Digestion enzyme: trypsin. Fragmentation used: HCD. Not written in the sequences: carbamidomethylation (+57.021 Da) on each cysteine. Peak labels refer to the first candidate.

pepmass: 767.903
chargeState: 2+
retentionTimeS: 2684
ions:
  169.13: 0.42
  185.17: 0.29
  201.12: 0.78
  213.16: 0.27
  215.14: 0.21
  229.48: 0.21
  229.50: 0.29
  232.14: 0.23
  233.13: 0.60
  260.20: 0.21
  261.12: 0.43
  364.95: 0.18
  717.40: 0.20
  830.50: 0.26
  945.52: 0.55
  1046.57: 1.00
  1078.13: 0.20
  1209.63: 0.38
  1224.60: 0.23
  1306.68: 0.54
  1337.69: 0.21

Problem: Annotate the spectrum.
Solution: 232.14 [y2] | 717.40 [y6] | 945.52 [y8] | 1046.57 [y9] | 1209.63 [y10] | 1306.68 [y11] | 201.12 [a2] | 233.13 [internal-PY-CO] | 261.12 [internal-PY]

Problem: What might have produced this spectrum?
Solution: DIPYTDLLQMIGR (prob. 99%)

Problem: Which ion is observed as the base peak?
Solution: Assignment for m/z 1046.57: y9, i.e. the last 9 residues (TDLLQMIGR), charge 1+.